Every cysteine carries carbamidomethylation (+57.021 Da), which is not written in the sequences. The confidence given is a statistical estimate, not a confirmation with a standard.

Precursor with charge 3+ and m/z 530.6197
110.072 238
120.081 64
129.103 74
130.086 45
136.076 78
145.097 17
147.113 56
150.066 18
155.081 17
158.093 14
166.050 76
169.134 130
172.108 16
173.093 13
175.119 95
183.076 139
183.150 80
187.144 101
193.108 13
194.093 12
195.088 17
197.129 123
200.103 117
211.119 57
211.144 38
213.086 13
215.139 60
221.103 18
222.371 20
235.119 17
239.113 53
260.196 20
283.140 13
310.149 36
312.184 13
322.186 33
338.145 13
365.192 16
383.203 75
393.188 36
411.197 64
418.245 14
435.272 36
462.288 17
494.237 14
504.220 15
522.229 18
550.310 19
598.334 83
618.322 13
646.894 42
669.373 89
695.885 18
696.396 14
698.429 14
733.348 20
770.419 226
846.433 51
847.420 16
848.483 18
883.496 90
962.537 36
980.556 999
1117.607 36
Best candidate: AQTATHPLTAYLFR
Chance of being right: 99%
Monoisotopic mass: 1588.8362 Da
Precursor error: +0.7 ppm
Explained intensity: 78%
Backbone bonds with an ion: 10 of 13
From protein: Orotidine 5'-phosphate decarboxylase (BJF96_g406, A0A2J8CIQ9)
Location: 15-28
Species: Verticillium dahliae
Identified fragments: 980.56 y8 | 110.07 immonium H | 770.42 y6 | 183.08 b2-NH3 | 197.13 internal LT-H2O | 200.10 b2 | 187.14 internal LT-CO | 175.12 y1 | 883.50 y7 | 669.37 y5 | 598.33 y4 | 183.15 internal PL-CO | 136.08 immonium Y | 411.20 internal TATH | 120.08 immonium F | 215.14 internal LT | 211.12 internal TH-CO | 239.11 internal TH | 211.14 internal PL | 310.15 internal ATH | 1117.61 y9 | 962.54 y8-H2O | 435.27 y3 | 322.19 y2 | 550.31 y9-H2O++ | 221.10 internal TH-H2O | 695.89 y12++ | 145.10 internal TA-CO | 235.12 internal HP | 155.08 internal TA-H2O | 172.11 a2 | 158.09 y1-NH3 | 418.25 y3-NH3 | 283.14 b3-H2O | 173.09 internal TA

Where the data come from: Taxonomy: Verticillium dahliae JR2. The digestion used trypsin. What were the spectra measured on? Q Exactive HF. Fragment m/z values are singly charged equivalents where a charge could be assigned, and as recorded otherwise.